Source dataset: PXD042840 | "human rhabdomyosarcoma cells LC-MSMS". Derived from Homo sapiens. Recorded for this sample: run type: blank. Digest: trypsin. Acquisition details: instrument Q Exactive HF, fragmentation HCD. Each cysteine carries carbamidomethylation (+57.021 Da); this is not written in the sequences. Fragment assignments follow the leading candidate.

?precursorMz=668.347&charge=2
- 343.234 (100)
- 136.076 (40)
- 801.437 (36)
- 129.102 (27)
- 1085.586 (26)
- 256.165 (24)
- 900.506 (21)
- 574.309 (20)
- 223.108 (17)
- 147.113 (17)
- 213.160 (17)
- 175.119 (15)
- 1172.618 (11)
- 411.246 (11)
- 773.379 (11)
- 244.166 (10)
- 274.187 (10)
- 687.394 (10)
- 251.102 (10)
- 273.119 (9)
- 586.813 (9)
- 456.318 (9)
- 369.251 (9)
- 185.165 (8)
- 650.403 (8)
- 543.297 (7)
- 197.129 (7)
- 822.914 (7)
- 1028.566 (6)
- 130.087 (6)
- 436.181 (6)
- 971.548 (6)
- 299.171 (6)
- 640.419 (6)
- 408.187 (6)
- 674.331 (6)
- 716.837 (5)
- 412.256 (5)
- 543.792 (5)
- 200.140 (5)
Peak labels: Y immonium (136.076), y6 (801.437), y10 (1085.586), y7 (900.506), y4 (574.309), a2 (223.108), y1 (175.119), y11 (1172.618), y3 (411.246), y2 (274.187), y5 (687.394), b2 (251.102), int(SGGA) (273.119), y11²⁺ (586.813), y10²⁺ (543.297), y9 (1028.566), b5 (436.181), y8 (971.548), a5 (408.187)
Best match: YSGGAVNLYHVR
Estimated confidence: secure
Mods: none; Formula: C60H90N18O17; Bonds covered: 11 of 11; Neutral mass: 1334.679 Da; Order not shown by the fragments: none